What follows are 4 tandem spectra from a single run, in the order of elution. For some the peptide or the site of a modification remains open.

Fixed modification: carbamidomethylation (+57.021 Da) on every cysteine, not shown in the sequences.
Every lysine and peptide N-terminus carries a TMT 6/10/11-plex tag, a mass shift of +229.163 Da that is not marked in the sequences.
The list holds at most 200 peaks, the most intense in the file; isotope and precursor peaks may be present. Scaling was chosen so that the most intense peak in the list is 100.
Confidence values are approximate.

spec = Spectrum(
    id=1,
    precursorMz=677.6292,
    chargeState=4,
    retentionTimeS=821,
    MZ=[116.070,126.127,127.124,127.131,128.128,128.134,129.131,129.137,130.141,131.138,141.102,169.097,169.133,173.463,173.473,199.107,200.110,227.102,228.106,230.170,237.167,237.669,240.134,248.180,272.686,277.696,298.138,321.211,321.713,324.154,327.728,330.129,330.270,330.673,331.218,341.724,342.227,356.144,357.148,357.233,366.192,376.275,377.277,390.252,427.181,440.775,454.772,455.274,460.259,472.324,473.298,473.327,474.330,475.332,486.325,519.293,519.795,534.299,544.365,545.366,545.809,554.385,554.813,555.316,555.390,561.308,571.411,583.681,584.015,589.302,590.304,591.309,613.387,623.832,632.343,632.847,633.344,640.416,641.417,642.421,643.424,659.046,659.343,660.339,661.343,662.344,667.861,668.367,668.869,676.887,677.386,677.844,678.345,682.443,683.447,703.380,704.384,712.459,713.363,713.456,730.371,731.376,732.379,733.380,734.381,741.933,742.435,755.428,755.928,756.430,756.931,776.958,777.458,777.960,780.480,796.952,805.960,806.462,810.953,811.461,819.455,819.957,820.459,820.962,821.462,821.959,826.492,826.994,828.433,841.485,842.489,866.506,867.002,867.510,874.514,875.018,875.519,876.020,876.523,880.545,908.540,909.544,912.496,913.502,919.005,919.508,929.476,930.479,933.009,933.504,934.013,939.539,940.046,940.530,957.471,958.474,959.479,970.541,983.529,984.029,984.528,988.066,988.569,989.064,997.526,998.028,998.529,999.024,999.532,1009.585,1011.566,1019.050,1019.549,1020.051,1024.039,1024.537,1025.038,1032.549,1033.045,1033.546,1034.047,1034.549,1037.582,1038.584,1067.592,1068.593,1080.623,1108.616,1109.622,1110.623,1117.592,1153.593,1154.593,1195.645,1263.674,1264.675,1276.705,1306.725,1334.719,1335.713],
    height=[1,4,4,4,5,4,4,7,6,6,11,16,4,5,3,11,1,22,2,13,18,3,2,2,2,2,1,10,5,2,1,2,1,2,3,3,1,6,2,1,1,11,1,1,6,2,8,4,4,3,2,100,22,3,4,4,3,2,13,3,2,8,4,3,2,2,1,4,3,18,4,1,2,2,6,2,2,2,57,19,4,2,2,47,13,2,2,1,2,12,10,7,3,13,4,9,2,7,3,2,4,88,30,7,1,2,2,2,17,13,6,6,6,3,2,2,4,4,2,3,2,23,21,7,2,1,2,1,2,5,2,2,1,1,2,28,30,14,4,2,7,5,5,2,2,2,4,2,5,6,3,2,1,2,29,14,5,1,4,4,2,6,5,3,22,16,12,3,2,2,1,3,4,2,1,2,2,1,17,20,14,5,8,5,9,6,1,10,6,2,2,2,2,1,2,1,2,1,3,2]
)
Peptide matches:
- TEEAAPEPVKQPEEAPAPK as its M+2 isotope (high, 99%)
Modified residues: only the fixed ones | Chemical formula: C112[13C]12H200N25[15N]3O38
Peak identities: 376.28 y1 | 473.33 y2 | 237.17 y2^2 | 544.37 y3 | 272.69 y3^2 | 641.42 y4 | 321.21 y4^2 | 712.46 y5 | 970.54 y7 | 1067.59 y8 | 534.30 y8^2 | 1195.65 y9 | 776.96 y10^2 | 826.49 y11^2 | 875.02 y12^2 | 583.68 y12^3 | 939.54 y13^2 | 988.07 y14^2 | 659.05 y14^3 | 331.22 b1 | 460.26 b2 | 589.30 b3 | 660.34 b4 | 731.38 b5 | 828.43 b6 | 957.47 b7 | 1153.59 b9 | 755.93 b10^2 | 819.96 b11^2 | 933.01 b13^2 | 997.53 b14^2 | 1033.05 b15^2 | 866.51 y12-17^2 | 713.36 b5-18 | 810.95 b11-18^2 | 1024.04 b15-18^2 | 1024.54 b15-17^2 | 561.31 a3 | 632.34 a4 | 703.38 a5 | 929.48 a7 | 141.10 AP-28 internal | 169.10 AP internal | 199.11 PE-28 internal | 227.10 PE internal | 240.13 AAP internal | 298.14 APE internal | 324.15 PEP internal | 330.13 EEA internal | 356.14 PEE internal | 427.18 PEEA internal | 486.33 KQ internal | 554.39 PVK internal | 682.44 PVKQ internal | 780.48 PEPVK internal | 908.54 PEPVKQ internal | 230.17 tag ion | 126.13 tag reporter | 127.12 tag reporter | 127.13 tag reporter | 128.13 tag reporter | 128.13 tag reporter | 129.13 tag reporter | 129.14 tag reporter | 130.14 tag reporter | 131.14 tag reporter | 200.11 PE-28 internal iso1 | 228.11 PE internal iso1 | 237.67 y2^2 iso1 | 321.71 y4^2 iso1 | 357.15 PEE internal iso1 | 377.28 y1 iso1 | 474.33 y2 iso1 | 475.33 y2 iso2 | 545.37 y3 iso1 | 555.39 PVK internal iso1 | 584.02 y12^3 iso1 | 590.30 b3 iso1 | 591.31 b3 iso2 | 633.34 a4 iso1 | 642.42 y4 iso1 | 643.42 y4 iso2 | 661.34 b4 iso1 | 662.34 b4 iso2 | 683.45 PVKQ internal iso1 | 704.38 a5 iso1 | 732.38 b5 iso1 | 733.38 b5 iso2 | 734.38 b5 iso3 | 756.43 b10^2 iso1 | 756.93 b10^2 iso2 | 777.46 y10^2 iso1 | 777.96 y10^2 iso2 | 811.46 b11-18^2 iso1 | 820.46 b11^2 iso1 | 820.96 b11^2 iso2 | 821.46 b11^2 iso3 | 826.99 y11^2 iso1 | 867.00 y12-17^2 iso1 | 867.51 y12-17^2 iso2 | 875.52 y12^2 iso1 | 876.02 y12^2 iso2 | 876.52 y12^2 iso3 | 909.54 PEPVKQ internal iso1 | 930.48 a7 iso1 | 933.50 b13^2 iso1 | 934.01 b13^2 iso2 | 940.05 y13^2 iso1 | 958.47 b7 iso1 | 959.48 b7 iso2 | 988.57 y14^2 iso1 | 989.06 y14^2 iso2 | 998.03 b14^2 iso1 | 998.53 b14^2 iso2 | 999.02 b14^2 iso3 | 1025.04 b15-17^2 iso1 | 1033.55 b15^2 iso1 | 1034.05 b15^2 iso2 | 1034.55 b15^2 iso3 | 1068.59 y8 iso1 | 1154.59 b9 iso1

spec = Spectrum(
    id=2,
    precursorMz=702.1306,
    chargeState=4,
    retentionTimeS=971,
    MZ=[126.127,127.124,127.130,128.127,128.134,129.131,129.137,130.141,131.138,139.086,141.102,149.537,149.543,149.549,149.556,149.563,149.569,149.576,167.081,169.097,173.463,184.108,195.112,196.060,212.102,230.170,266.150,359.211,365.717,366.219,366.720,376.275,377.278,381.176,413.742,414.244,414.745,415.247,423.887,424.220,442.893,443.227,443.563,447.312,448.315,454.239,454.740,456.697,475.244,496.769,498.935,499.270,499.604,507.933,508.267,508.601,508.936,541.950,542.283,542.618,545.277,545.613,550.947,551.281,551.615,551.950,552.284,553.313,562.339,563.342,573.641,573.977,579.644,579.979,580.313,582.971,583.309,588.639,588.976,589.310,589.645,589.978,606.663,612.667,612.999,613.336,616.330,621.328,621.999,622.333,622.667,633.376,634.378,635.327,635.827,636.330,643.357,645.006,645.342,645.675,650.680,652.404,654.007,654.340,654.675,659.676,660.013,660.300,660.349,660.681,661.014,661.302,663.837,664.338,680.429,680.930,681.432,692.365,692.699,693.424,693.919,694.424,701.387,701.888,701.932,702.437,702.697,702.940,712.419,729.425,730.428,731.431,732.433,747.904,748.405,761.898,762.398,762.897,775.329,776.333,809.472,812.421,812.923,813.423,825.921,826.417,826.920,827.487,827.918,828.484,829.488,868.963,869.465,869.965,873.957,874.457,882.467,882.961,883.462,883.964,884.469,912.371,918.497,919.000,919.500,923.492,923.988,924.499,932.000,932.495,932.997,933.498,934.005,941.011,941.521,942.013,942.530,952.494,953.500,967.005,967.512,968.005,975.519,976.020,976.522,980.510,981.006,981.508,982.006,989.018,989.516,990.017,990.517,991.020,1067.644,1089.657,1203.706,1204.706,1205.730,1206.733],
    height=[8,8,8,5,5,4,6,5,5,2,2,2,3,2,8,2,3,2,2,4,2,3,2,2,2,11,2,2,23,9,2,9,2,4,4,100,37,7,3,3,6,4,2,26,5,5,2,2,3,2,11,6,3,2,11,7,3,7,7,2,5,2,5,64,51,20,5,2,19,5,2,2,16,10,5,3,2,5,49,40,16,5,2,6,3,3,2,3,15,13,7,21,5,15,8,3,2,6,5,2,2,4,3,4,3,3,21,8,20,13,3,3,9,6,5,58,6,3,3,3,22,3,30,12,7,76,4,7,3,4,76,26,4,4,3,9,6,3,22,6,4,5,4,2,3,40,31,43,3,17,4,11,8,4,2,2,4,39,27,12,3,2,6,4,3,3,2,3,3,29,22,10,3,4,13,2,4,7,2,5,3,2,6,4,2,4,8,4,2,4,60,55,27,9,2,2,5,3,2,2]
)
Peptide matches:
- EGEDDHKGPVELVNPPADAK as its M+1 isotope (high, 99%)
Modified residues: only the fixed ones | Chemical formula: C114[13C]12H201N28[15N]3O40
Peak identities: 376.28 y1 | 447.31 y2 | 562.34 y3 | 633.38 y4 | 730.43 y5 | 365.72 y5^2 | 827.49 y6 | 414.24 y6^2 | 941.52 y7 | 359.21 b1 | 545.28 b3 | 660.30 b4 | 775.33 b5 | 456.70 b6^2 | 635.33 b7^2 | 423.89 b7^3 | 663.84 b8^2 | 442.89 b8^3 | 475.24 b9^3 | 761.90 b10^2 | 508.27 b10^3 | 826.42 b11^2 | 551.28 b11^3 | 882.96 b12^2 | 588.98 b12^3 | 932.50 b13^2 | 622.00 b13^3 | 989.52 b14^2 | 660.01 b14^3 | 692.37 b15^3 | 712.42 y5-18 | 809.47 y6-18 | 873.96 b12-18^2 | 923.49 b13-18^2 | 980.51 b14-18^2 | 981.01 b14-17^2 | 141.10 PA-28 internal | 169.10 PA internal | 184.11 NP-28 internal | 195.11 PP internal | 212.10 NP internal | 266.15 PPA internal | 381.18 PPAD internal | 230.17 tag ion | 126.13 tag reporter | 127.12 tag reporter | 127.13 tag reporter | 128.13 tag reporter | 128.13 tag reporter | 129.13 tag reporter | 129.14 tag reporter | 130.14 tag reporter | 131.14 tag reporter | 366.22 y5^2 iso1 | 366.72 y5^2 iso2 | 377.28 y1 iso1 | 414.75 y6^2 iso1 | 415.25 y6^2 iso2 | 424.22 b7^3 iso1 | 443.23 b8^3 iso1 | 443.56 b8^3 iso2 | 448.32 y2 iso1 | 508.60 b10^3 iso1 | 508.94 b10^3 iso2 | 551.62 b11^3 iso1 | 551.95 b11^3 iso2 | 552.28 b11^3 iso3 | 563.34 y3 iso1 | 589.31 b12^3 iso1 | 589.65 b12^3 iso2 | 589.98 b12^3 iso3 | 622.33 b13^3 iso1 | 622.67 b13^3 iso2 | 634.38 y4 iso1 | 635.83 b7^2 iso1 | 636.33 b7^2 iso2 | 660.35 b14^3 iso1 | 660.68 b14^3 iso2 | 661.01 b14^3 iso3 | 664.34 b8^2 iso1 | 692.70 b15^3 iso1 | 731.43 y5 iso1 | 732.43 y5 iso2 | 762.40 b10^2 iso1 | 762.90 b10^2 iso2 | 776.33 b5 iso1 | 826.92 b11^2 iso1 | 828.48 y6 iso1 | 829.49 y6 iso2 | 874.46 b12-18^2 iso1 | 883.46 b12^2 iso1 | 883.96 b12^2 iso2 | 884.47 b12^2 iso3 | 923.99 b13-18^2 iso1 | 933.00 b13^2 iso1 | 933.50 b13^2 iso2 | 934.01 b13^2 iso3 | 942.53 y7 iso1 | 981.51 b14-17^2 iso1 | 982.01 b14-17^2 iso2 | 990.02 b14^2 iso1 | 990.52 b14^2 iso2 | 991.02 b14^2 iso3

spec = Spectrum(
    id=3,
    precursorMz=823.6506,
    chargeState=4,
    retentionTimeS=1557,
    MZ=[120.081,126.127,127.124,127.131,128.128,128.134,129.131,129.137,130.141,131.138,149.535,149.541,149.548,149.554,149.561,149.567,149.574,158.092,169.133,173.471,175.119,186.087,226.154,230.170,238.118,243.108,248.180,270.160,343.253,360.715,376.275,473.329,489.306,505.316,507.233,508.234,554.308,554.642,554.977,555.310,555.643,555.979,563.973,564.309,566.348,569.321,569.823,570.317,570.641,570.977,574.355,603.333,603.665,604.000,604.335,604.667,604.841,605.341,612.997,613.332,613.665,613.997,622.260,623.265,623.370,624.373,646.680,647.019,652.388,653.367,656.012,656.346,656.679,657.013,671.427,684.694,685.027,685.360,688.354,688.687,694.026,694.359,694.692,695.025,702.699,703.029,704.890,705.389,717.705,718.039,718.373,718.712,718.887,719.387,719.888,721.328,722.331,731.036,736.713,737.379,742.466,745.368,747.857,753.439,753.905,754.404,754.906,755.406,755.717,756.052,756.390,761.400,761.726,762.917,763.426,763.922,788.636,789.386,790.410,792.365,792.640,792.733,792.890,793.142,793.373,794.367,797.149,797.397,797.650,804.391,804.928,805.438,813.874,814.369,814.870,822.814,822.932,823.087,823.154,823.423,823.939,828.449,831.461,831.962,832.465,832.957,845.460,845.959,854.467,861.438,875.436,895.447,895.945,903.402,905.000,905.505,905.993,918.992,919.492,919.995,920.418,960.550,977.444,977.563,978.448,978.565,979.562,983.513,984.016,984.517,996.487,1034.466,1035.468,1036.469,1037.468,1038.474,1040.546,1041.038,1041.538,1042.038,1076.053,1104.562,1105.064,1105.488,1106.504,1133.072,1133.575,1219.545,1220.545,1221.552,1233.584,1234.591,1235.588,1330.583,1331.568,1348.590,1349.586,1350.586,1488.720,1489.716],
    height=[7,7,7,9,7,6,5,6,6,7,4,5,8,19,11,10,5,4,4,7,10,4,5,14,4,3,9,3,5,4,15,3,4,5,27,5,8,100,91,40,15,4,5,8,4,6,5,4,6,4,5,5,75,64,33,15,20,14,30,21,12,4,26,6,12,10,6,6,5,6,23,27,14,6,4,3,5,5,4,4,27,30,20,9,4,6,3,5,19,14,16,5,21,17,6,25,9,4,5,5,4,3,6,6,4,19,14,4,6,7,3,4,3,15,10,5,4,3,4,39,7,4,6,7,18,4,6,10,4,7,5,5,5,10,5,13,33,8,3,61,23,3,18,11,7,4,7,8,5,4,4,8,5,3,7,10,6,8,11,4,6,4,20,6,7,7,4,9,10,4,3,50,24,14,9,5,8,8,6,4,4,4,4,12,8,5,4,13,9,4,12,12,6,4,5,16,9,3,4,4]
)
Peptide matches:
- LRILYECAPMAM[+15.9949]VFENAGGQAVDSNMR as its M+3 isotope (low, 45%)
- LRILYECAPM[+15.9949]AMVFENAGGQAVDSNMR as its M+3 isotope (low, 45%)
Localization is not certain.
Peak identities for the leading candidate: 175.12 y1 | 507.23 y4 | 622.26 y5 | 721.33 y6 | 792.37 y7 | 920.42 y8 | 977.44 y9 | 1034.47 y10 | 1219.55 y12 | 1348.59 y13 | 343.25 b1 | 158.09 y1-17 | 903.40 y8-17 | 1330.58 y13-18 | 1331.57 y13-17 | 186.09 AGG internal | 243.11 NAG internal | 120.08 Imm-F | 230.17 tag ion | 126.13 tag reporter | 127.12 tag reporter | 127.13 tag reporter | 128.13 tag reporter | 128.13 tag reporter | 129.13 tag reporter | 129.14 tag reporter | 130.14 tag reporter | 131.14 tag reporter | 508.23 y4 iso1 | 623.27 y5 iso1 | 722.33 y6 iso1 | 978.45 y9 iso1 | 1035.47 y10 iso1 | 1036.47 y10 iso2 | 1037.47 y10 iso3 | 1220.55 y12 iso1 | 1221.55 y12 iso2 | 1349.59 y13 iso1 | 1350.59 y13 iso2

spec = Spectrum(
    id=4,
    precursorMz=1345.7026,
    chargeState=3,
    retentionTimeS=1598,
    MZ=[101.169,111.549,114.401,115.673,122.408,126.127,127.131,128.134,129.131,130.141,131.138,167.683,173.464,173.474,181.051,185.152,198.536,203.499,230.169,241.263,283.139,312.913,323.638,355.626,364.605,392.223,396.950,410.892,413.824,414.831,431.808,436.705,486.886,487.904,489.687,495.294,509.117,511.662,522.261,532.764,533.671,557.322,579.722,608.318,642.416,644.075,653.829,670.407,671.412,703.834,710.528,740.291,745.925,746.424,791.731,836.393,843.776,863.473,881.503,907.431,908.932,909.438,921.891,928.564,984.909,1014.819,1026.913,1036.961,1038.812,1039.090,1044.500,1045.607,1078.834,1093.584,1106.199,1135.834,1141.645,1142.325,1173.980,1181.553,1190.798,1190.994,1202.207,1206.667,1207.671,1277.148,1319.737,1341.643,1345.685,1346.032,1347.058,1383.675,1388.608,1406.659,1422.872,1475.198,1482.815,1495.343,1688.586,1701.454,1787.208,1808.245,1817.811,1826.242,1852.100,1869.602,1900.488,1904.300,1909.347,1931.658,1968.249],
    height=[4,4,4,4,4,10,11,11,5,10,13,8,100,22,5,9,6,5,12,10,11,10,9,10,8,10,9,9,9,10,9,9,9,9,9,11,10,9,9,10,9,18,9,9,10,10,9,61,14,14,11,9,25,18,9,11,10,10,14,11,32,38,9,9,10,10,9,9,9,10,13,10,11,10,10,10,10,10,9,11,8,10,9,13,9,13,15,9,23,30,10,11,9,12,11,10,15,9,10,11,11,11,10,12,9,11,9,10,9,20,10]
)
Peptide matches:
- VNNIPNPDLIYPGQVLQIPGGQAPQHHAGGNFGASAR as its M+1 isotope (fairly high, 85%)
- another sequence or form (very low, 15%)
Modified residues: only the fixed ones | Chemical formula: C176[13C]4H278N53[15N]O52
Peak identities: 608.32 y6 | 836.39 y9 | 907.43 y10 | 1044.50 y11 | 1181.55 y12 | 1406.66 y14 | 703.83 y14^2 | 908.93 y19^2 | 557.32 b3 | 670.41 b4 | 881.50 b6 | 1093.58 b8 | 1206.67 b9 | 1319.74 b10 | 1482.82 b11 | 642.42 a4 | 283.14 PGQ internal | 495.29 PGQVL internal | 230.17 tag ion | 126.13 tag reporter | 127.13 tag reporter | 128.13 tag reporter | 129.13 tag reporter | 130.14 tag reporter | 131.14 tag reporter | 671.41 b4 iso1 | 909.44 y19^2 iso1 | 1207.67 b9 iso1

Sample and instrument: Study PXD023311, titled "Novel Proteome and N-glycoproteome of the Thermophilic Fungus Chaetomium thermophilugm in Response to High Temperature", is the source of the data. The sample was prepared from Thermochaetoides thermophila. Proteolysis was carried out with trypsin. Acquisition details: instrument Q Exactive Plus, fragmentation HCD.